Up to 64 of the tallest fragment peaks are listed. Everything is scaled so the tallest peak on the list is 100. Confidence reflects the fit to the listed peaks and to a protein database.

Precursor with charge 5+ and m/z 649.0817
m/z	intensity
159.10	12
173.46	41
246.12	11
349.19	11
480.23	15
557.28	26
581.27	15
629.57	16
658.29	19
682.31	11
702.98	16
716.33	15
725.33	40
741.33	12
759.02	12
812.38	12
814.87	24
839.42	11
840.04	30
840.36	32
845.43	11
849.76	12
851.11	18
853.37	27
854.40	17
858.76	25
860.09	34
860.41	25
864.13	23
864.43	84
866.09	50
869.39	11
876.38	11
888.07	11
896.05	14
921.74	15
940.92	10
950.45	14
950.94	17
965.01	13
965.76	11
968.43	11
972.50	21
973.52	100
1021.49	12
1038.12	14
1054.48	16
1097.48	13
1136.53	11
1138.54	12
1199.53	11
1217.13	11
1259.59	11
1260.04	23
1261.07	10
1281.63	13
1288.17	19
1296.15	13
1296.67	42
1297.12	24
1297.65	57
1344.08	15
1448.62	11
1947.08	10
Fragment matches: 725.33 z7+, 840.04 c21+++, 853.37 z8+, 557.28 c5+, 814.87 c13++, 854.40 z8+H+, 702.98 z19+++, 480.23 z4+, 581.27 z5+, 921.74 c24+++, 1038.12 c27+++, 896.05 z23+++, 1097.48 z10+, 741.33 z20+++, 1021.49 c8+, 759.02 c19+++, 888.07 c23+++, 682.31 c17+++, 876.38 z16++, 968.43 z9+, 1136.53 c9+, 246.12 z2+, 349.19 c3+
Potential peptides:
1. MTVAHMWFDNQIHEADTTEDQSGTSFDK 90%
Theoretical neutral mass: 3240.3764 Da
Mass error: -1.3 ppm
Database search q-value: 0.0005
Observed mass: 3240.372 Da

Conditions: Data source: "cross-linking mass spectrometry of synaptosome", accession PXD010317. The analysed material came from Mus musculus. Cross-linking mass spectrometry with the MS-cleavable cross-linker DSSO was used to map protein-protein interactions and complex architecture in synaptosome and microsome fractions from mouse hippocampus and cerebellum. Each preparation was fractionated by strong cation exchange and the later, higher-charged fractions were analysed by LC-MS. Experimental condition: run type: fraction series; strain: C57BL/6; material: hippocampus; extract: synaptosome fraction; treatment: DSSO cross-linking; fraction: SCX fraction 17. The protease used was trypsin. Which instrument and fragmentation? LTQ Orbitrap Elite and ETD.